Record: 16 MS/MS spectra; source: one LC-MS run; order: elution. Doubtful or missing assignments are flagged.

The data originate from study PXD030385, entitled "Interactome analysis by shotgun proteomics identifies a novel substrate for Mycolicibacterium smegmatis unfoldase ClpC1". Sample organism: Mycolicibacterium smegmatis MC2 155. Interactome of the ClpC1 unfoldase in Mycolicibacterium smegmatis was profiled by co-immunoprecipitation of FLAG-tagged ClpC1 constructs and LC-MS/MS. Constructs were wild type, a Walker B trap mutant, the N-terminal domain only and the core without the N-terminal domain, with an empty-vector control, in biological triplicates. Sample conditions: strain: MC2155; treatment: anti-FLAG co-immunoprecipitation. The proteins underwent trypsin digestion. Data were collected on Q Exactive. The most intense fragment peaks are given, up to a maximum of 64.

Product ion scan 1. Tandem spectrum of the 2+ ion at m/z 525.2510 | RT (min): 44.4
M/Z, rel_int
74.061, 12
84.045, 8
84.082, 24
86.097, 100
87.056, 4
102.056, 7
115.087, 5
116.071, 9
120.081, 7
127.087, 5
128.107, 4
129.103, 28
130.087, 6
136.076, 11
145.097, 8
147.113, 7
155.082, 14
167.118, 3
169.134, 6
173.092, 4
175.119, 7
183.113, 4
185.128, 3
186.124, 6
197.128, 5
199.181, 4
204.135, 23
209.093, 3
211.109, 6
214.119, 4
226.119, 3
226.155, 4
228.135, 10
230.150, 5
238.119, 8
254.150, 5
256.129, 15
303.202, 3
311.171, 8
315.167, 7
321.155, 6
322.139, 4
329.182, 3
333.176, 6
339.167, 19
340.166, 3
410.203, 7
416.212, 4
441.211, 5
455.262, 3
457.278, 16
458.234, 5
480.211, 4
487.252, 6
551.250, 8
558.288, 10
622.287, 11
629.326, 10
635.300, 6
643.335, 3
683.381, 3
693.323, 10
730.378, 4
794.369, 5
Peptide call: (fo)-NLTAAAM(ox)EGK [fairly confident, 85%] or other [doubtful, 15%]
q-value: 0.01
Peak labels: 86.097: immonium L/I, 129.103: y1-H2O, 84.082: immonium K-NH3, 204.135: y2, 339.167: b3-H2O, 256.129: b2, 155.082: TA-H2O internal, 74.061: immonium T, 622.287: y6, 558.288: y6-CH4SO, 629.326: y7-CH4SO, 693.323: y7, 228.135: a2, 238.119: b2-H2O, 145.097: TA-CO internal, 84.045: immonium E-H2O, 551.250: y5, 102.056: immonium E, 315.167: y3-H2O, 147.113: y1, 410.203: b4-H2O, 130.087: y1-NH3, 333.176: y3, 186.124: y2-H2O, 487.252: y5-CH4SO, 794.369: y8, 87.056: immonium N, 730.378: y8-CH4SO, 416.212: y4-CH4SO, 173.092: TA internal, 480.211: y4, 214.119: AAA internal, 329.182: a3

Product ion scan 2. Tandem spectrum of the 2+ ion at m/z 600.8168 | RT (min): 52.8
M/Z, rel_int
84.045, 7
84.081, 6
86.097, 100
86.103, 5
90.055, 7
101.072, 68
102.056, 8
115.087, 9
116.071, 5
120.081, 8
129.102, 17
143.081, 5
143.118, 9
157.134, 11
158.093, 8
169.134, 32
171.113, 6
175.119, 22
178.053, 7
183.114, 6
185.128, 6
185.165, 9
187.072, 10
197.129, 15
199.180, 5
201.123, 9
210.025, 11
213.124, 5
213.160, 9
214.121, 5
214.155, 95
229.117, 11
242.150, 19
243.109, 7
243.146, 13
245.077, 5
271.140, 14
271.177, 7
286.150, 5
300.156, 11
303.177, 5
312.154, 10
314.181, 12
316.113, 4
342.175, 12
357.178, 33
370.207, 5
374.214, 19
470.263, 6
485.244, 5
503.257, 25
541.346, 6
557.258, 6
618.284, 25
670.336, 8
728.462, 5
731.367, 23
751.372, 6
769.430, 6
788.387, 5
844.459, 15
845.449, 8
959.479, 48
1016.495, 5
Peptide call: (cam)-AIDLIDEAGAR [leaning, 70%] or other [doubtful, 30%]
Peak labels: 86.097: immonium L/I, 214.155: a2, 101.072: a1, 959.479: y9, 357.178: b3, 618.284: y6, 503.257: y5, 731.367: y7, 175.119: y1, 242.150: b2, 374.214: y4, 844.459: y8, 229.117: ID internal, 201.123: ID-CO internal, 102.056: immonium E, 158.093: y1-NH3, 84.045: immonium E-H2O, 470.263: b4, 485.244: y5-H2O, 245.077: DE internal, 286.150: y3-NH3, 303.177: y3, 316.113: DEA internal

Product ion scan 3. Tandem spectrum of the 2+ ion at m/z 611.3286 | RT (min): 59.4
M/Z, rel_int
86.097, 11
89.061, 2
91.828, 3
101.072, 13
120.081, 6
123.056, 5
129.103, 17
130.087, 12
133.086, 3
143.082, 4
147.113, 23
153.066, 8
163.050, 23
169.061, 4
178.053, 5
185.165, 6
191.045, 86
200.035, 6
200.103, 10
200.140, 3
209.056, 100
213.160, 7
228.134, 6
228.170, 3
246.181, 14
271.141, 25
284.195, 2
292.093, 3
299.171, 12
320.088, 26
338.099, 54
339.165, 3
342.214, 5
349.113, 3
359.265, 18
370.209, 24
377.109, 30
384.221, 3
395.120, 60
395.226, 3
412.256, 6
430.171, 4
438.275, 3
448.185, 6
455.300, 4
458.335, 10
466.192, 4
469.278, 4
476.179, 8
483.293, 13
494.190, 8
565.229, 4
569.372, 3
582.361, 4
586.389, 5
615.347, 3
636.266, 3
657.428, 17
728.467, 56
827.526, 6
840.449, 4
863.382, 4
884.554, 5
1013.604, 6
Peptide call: EGEGVAAQVLVK and a sodium ion in place of a proton (+21.982 Da), position not fixed by the fragments [fairly confident, 90%]
Peak labels: 209.056: b2, 191.045: b2-H2O, 395.120: b4, 728.467: y7, 338.099: b3, 377.109: b4-H2O, 320.088: b3-H2O, 271.141: AAQ internal, 370.209: VAAQ internal, 147.113: y1, 359.265: y3, 657.428: y6, 129.103: y1-H2O, 246.181: y2, 101.072: immonium Q, 299.171: AQV internal, 130.087: y1-NH3, 86.097: immonium L/I, 458.335: y4, 200.103: AQ internal, 476.179: b5-H2O, 494.190: b5, 213.160: VL internal, 185.165: VL-CO internal, 228.134: QV internal, 1013.604: y10, 412.256: AQVL internal, 827.526: y8, 586.389: y5, 884.554: y9, 143.082: AA internal, 466.192: a5, 863.382: b9, 565.229: b6, 569.372: y5-NH3, 200.140: QV-CO internal, 228.170: y2-H2O, 636.266: b7

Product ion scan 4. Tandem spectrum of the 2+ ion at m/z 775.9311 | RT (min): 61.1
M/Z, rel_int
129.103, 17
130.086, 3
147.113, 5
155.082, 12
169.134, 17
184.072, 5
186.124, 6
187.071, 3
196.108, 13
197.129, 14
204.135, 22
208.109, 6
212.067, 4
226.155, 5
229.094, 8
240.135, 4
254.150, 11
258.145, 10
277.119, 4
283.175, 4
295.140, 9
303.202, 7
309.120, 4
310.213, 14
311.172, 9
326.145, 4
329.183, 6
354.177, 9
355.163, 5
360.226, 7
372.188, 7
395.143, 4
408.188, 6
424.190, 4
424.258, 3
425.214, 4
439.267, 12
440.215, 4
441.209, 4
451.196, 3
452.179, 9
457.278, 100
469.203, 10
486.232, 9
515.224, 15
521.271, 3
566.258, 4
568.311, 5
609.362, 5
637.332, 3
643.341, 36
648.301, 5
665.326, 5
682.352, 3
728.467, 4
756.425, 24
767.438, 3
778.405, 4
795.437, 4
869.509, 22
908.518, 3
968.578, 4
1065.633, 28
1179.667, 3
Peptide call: (fo)-TKNNPVLIGEPGVGK [fairly confident, 90%]
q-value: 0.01
Peak labels: 457.278: y5, 643.341: y7, 1065.633: y11, 756.425: y8, 869.509: y9, 204.135: y2, 129.103: y1-H2O, 169.134: PV-CO internal, 310.213: PVL internal, 197.129: PV internal, 155.082: PG internal, 254.150: PGV internal, 258.145: b2, 469.203: b4-NH3, 311.172: NPV internal, 486.232: b4, 354.177: b3-H2O, 229.094: NN internal, 372.188: b3, 303.202: y3, 360.226: y4, 186.124: y2-H2O, 147.113: y1, 609.362: PVLIGE internal, 355.163: b3-NH3, 665.326: b6-NH3, 568.311: y6-H2O, 968.578: y10, 326.145: NNP internal, 778.405: b7-NH3, 240.135: b2-H2O, 425.214: NNPV internal, 795.437: b7, 566.258: b5-NH3, 1179.667: y12, 130.086: y1-NH3, 187.071: GE internal, 767.438: a7, 424.258: NPVL internal, 682.352: b6, 908.518: b8

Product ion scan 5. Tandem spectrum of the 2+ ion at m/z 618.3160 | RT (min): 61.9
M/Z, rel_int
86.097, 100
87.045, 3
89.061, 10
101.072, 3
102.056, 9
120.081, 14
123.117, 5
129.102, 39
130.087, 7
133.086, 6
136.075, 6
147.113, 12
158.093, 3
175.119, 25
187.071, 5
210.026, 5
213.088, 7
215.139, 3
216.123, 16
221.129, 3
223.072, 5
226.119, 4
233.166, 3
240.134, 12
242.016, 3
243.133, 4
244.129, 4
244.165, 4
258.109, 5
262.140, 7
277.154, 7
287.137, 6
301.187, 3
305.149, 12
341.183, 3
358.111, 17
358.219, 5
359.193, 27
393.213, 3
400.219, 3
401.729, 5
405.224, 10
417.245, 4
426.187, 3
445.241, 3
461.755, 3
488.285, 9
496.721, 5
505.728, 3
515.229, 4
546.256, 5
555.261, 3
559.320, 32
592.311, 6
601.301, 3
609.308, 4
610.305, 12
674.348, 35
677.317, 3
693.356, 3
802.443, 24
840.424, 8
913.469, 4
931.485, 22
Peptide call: (fo)-YIEKDAALER [leaning, 80%] or other [doubtful, 20%]
Peak labels: 86.097: immonium L/I, 674.348: y6, 559.320: y5, 175.119: y1, 802.443: y7, 931.485: y8, 305.149: b2, 102.056: immonium E, 488.285: y4, 277.154: a2, 287.137: b2-H2O, 136.075: immonium Y, 258.109: DAA internal, 401.729: y7²⁺, 187.071: DA internal, 243.133: IE internal, 244.129: KD internal, 913.469: y8-H2O, 609.308: parent-H2O²⁺, 417.245: y3, 158.093: y1-NH3, 215.139: IE-CO internal, 393.213: y7-NH3²⁺, 677.317: b5, 400.219: y3-NH3

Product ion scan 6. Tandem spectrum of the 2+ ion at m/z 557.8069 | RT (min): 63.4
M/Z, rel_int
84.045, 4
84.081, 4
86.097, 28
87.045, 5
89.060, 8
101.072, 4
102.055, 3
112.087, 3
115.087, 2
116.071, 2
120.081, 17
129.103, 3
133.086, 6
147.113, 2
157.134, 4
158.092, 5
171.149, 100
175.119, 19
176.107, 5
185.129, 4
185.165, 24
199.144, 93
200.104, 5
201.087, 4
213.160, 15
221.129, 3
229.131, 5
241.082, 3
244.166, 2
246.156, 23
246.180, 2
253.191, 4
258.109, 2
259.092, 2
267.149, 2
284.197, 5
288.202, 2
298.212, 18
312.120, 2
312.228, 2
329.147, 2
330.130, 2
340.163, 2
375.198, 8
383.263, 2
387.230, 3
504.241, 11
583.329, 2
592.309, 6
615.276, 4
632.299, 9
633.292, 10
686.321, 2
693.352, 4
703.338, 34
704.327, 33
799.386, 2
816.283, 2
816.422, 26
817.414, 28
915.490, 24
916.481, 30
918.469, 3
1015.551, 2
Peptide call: VVVLAQEEAR picked at isotope +1 [tentative, 40%] or VVVLAQ(deam)EEAR [doubtful, 35%] or other [doubtful, 25%]
Peak labels (best match): 171.149: a2, 199.144: b2, 703.338: y6, 86.097: immonium L/I, 816.422: y7, 185.165: VL-CO internal, 915.490: y8, 246.156: y2, 175.119: y1, 298.212: b3, 213.160: VL internal, 504.241: y4, 632.299: y5, 375.198: y3, 158.092: y1-NH3, 200.104: AQ internal, 284.197: VLA internal, 229.131: y2-NH3, 101.072: immonium Q, 201.087: EA internal, 615.276: y5-NH3, 185.129: LA internal, 84.045: immonium E-H2O, 157.134: LA-CO internal, 102.055: immonium E, 241.082: EE-H2O internal, 112.087: immonium R-NH3, 312.228: VVL internal, 258.109: QE internal, 329.147: AQE internal, 383.263: VVLA internal, 312.120: EEA-H2O internal, 259.092: EE internal, 330.130: EEA internal

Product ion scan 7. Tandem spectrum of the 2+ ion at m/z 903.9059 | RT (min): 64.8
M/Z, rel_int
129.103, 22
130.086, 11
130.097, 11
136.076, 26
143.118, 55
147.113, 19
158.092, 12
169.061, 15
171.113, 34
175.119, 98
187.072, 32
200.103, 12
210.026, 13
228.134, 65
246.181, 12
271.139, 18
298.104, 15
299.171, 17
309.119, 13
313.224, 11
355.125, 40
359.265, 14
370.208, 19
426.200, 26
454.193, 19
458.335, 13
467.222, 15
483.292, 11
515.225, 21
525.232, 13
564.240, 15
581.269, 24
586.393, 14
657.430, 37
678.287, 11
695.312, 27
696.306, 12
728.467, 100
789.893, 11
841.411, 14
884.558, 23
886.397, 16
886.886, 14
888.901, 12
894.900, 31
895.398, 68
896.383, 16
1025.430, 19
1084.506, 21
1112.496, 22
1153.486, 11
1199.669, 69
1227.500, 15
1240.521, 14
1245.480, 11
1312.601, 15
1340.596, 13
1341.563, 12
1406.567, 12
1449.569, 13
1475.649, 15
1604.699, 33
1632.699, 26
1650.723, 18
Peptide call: unknown

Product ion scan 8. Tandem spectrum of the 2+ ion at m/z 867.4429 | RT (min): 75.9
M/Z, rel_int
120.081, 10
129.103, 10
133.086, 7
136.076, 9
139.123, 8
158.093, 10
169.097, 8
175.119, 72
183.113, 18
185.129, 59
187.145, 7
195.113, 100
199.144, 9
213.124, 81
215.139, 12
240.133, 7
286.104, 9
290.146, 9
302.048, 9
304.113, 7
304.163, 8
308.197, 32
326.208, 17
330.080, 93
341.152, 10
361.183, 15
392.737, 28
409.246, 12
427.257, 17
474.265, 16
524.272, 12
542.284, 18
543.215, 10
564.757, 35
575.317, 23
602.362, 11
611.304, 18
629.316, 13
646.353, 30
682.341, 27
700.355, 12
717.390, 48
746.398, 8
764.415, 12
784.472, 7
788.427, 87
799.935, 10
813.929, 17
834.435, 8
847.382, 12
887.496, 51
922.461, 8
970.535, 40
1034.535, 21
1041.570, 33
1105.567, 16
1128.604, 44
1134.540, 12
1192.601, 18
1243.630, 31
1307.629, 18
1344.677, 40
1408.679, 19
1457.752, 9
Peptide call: (+26)-VSITDSAM(ox)VAAATLADR [fairly confident, 85%] or other [doubtful, 15%]
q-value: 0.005
Peak labels: 195.113: b2-H2O, 788.427: y8, 213.124: b2, 175.119: y1, 185.129: a2, 887.496: y9, 717.390: y7, 1128.604: y12-CH4SO, 1344.677: y14-CH4SO, 970.535: y10-CH4SO, 1041.570: y11-CH4SO, 308.197: b3-H2O, 1243.630: y13-CH4SO, 646.353: y6, 682.341: b7-H2O, 575.317: y5, 1034.535: y10, 1408.679: y14, 542.284: b5, 1307.629: y13, 611.304: b6-H2O, 1192.601: y12, 326.208: b3, 427.257: b4, 474.265: y4, 1105.567: y11, 361.183: y3, 629.316: b6, 409.246: b4-H2O, 524.272: b5-H2O, 700.355: b7, 847.382: b8, 215.139: IT internal, 158.093: y1-NH3, 286.104: TDS-H2O internal, 290.146: y2, 304.113: TDS internal, 187.145: IT-CO internal

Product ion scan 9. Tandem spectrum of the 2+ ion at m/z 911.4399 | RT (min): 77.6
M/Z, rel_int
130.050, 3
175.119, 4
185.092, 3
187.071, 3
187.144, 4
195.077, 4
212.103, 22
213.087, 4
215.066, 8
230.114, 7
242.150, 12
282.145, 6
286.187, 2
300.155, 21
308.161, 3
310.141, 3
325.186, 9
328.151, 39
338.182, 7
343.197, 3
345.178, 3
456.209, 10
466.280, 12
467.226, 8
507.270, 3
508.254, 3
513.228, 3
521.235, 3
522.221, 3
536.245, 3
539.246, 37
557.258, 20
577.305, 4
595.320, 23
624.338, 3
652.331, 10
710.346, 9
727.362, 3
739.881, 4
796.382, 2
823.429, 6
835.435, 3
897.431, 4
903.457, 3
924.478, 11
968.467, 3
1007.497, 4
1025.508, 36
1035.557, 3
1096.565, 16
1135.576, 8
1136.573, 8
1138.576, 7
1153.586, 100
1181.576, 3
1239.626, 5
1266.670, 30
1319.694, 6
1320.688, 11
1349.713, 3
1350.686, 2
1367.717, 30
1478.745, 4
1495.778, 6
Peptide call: GGESGNPSTSLVLDQ(deam)FGR [tentative, 40%] or other [tentative, 60%]
Peak labels: 1320.688: y12, 652.331: y12-NH3²⁺, 175.119: y1, 1181.576: b13-H2O, 835.435: y7, 1035.557: y9, 508.254: y4

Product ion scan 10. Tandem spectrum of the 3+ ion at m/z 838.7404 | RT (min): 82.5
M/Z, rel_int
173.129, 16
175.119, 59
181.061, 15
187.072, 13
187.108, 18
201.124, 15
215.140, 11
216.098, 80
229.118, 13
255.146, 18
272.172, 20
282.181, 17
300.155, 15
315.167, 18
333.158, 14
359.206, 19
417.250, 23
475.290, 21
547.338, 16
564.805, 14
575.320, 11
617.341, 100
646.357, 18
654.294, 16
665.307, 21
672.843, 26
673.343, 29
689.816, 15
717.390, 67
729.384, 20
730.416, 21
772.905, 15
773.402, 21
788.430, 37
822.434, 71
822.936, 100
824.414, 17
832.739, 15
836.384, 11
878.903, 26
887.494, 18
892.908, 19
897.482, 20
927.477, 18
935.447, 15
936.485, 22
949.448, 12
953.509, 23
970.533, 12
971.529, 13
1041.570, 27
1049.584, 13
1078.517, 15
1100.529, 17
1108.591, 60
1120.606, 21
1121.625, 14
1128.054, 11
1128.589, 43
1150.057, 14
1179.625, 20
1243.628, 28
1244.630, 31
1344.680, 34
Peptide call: SQVEEIIGQGQQAPSGHIPFTPR, carrying a calcium ion in place of two protons (+37.947 Da) at an undetermined site [tentative, 40%] or other [tentative, 60%]
Peak labels: 617.341: y5, 216.098: b2, 1108.591: y10, 175.119: y1, 1179.625: y11, 272.172: y2, 315.167: b3, 255.146: y2-NH3, 1100.529: y20²⁺, 832.739: parent-H2O³⁺, 1150.057: y21²⁺, 949.448: b18²⁺

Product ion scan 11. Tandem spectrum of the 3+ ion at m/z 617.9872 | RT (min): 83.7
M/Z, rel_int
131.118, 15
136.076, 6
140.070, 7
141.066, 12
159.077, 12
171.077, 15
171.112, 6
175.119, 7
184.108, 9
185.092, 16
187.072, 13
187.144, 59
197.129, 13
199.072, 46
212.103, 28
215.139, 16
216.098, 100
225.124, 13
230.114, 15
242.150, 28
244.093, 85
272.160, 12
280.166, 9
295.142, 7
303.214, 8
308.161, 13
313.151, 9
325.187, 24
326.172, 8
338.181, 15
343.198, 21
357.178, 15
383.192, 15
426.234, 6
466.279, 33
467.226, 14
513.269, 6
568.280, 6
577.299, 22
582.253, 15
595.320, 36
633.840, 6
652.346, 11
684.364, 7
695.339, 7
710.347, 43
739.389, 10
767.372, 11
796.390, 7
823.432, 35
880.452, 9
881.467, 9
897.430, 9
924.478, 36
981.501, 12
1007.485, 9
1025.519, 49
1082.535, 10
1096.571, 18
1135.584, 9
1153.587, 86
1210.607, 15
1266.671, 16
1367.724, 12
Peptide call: (cam)-GELQTIGATTLDEYRK [leaning, 65%] or other [doubtful, 35%]
Peak labels: 216.098: a2, 1153.587: y10, 244.093: b2, 187.144: TI-CO internal, 1025.519: y8, 710.347: y5, 924.478: y7, 595.320: y4, 823.432: y6, 466.279: y3, 212.103: QT-H2O internal, 242.150: LQ internal, 325.187: LQT-H2O internal, 577.299: y10²⁺, 343.198: LQT internal, 1096.571: y9, 215.139: TI internal, 1266.671: y11, 230.114: QT internal, 357.178: b3, 467.226: b4-H2O, 197.129: TI-H2O internal, 1367.724: y12, 272.160: TIG internal, 739.389: y13-H2O²⁺, 1135.584: y10-H2O, 303.214: y2, 684.364: y12²⁺, 136.076: immonium Y, 171.112: IG internal, 513.269: y8²⁺, 568.280: b5-H2O, 633.840: y11²⁺

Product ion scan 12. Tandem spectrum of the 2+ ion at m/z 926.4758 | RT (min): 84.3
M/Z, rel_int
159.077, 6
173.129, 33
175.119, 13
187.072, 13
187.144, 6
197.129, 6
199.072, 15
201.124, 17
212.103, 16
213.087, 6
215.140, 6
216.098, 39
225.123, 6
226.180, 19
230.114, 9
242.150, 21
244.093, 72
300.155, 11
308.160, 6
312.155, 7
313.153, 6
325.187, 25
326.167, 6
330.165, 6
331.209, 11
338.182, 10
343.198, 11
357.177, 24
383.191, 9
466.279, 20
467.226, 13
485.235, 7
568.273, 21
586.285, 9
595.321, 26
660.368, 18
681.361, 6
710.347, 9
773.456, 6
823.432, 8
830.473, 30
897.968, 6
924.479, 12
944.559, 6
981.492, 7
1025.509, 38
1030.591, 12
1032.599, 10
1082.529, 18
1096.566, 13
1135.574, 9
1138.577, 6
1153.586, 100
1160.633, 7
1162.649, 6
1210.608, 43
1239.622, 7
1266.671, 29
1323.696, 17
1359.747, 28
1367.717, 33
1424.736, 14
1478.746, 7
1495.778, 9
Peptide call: (cam)-GELQTIGATTLDEYRK [tentative, 60%] or other [tentative, 40%]
Peak labels: 1153.586: y10, 244.093: b2, 216.098: a2, 1367.717: y12, 1266.671: y11, 595.321: y4, 325.187: LQT-H2O internal, 357.177: b3, 568.273: b5-H2O, 242.150: LQ internal, 466.279: y3, 212.103: QT-H2O internal, 1096.566: y9, 467.226: b4-H2O, 924.479: y7, 343.198: LQT internal, 230.114: QT internal, 586.285: b5, 1495.778: y13, 1135.574: y10-H2O, 710.347: y5, 823.432: y6, 485.235: b4, 1239.622: b12-H2O, 312.155: TLD-H2O internal, 1478.746: y13-NH3, 330.165: TLD internal, 197.129: TI-H2O internal, 187.144: TI-CO internal, 215.140: TI internal, 681.361: b6-H2O

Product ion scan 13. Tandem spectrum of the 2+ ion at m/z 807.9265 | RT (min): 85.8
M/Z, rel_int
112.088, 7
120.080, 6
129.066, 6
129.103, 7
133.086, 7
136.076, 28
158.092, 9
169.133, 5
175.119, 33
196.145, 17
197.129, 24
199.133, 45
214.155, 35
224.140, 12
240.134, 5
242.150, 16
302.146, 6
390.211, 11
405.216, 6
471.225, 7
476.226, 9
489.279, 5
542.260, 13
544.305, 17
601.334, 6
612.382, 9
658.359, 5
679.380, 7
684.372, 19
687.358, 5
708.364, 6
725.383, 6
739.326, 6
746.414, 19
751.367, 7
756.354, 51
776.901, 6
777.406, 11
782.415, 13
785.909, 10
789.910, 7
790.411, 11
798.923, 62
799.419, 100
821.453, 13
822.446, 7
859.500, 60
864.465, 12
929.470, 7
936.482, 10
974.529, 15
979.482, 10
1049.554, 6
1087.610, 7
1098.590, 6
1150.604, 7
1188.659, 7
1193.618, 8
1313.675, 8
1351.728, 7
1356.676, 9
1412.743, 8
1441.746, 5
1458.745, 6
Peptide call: none found

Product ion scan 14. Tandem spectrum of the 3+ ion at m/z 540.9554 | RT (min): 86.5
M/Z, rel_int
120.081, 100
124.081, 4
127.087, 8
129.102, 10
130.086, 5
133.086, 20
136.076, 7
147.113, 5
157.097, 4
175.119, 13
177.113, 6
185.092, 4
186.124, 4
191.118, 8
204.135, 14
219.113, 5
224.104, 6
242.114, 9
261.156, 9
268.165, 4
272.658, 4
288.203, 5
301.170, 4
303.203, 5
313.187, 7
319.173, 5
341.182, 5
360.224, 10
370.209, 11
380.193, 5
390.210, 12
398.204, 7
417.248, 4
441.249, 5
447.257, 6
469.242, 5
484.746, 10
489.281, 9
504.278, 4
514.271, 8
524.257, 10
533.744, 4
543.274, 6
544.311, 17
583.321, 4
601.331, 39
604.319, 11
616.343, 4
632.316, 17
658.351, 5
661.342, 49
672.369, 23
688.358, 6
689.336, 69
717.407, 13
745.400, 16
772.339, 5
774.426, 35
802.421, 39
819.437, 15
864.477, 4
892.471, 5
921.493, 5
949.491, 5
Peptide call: (cam)-RPSGSFIFAGPSGVGK [tentative, 60%] or other [tentative, 40%]
Peak labels: 120.081: immonium F, 689.336: b6, 661.342: a6, 802.421: b7, 601.331: y7, 774.426: a7, 672.369: y8, 544.311: y6, 819.437: y9, 204.135: y2, 129.102: y1-H2O, 360.224: y4, 524.257: b5-H2O, 242.114: PSG internal, 191.118: FA-CO internal, 398.204: PSGVG internal, 447.257: y5, 224.104: PSG-H2O internal, 147.113: y1, 219.113: FA internal, 341.182: PSGV internal, 303.203: y3, 130.086: y1-NH3, 949.491: b8, 921.493: a8, 583.321: y7-H2O, 272.658: y6²⁺, 301.170: y7²⁺, 186.124: y2-H2O, 157.097: GV internal, 185.092: PS internal

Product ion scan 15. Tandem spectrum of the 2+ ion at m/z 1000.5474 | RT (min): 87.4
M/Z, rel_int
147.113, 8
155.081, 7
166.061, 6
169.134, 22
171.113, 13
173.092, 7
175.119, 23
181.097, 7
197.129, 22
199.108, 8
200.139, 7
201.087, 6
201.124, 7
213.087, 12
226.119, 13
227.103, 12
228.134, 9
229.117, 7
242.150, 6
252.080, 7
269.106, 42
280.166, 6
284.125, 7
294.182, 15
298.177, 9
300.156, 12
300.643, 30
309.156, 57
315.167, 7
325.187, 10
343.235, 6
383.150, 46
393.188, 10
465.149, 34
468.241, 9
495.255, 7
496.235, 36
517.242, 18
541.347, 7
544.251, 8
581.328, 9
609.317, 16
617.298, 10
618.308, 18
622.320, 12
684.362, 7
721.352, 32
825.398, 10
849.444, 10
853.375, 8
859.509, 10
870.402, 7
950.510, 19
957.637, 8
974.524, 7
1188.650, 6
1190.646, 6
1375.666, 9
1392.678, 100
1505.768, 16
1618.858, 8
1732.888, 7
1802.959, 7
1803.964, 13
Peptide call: VPPVTSVEDLLKPEYQGK picked at isotope +1 [confident, 99%]
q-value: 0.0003
Peak labels: 721.352: y6, 169.134: a2, 197.129: b2, 950.510: y17²⁺, 1505.768: y13, 294.182: b3, 1803.964: y16 iso1, 849.444: y7, 581.328: b6, 147.113: y1, 1802.959: y16, 495.255: y4, 315.167: y3-NH3, 1190.646: y10

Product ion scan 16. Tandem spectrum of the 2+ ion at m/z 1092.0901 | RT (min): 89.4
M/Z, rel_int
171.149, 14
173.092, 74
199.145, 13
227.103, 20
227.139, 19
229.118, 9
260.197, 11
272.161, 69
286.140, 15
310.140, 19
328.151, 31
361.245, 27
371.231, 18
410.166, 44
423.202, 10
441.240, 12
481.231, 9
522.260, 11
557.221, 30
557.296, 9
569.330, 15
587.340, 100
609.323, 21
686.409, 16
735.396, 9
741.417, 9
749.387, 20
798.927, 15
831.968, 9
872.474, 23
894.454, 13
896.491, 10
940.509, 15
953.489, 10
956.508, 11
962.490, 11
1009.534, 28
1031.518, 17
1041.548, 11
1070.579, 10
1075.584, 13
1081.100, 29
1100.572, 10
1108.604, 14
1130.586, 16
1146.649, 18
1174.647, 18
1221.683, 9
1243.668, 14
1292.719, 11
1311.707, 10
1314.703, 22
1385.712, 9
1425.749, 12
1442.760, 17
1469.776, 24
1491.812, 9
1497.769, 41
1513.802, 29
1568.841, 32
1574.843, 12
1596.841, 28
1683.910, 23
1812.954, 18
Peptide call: no reliable match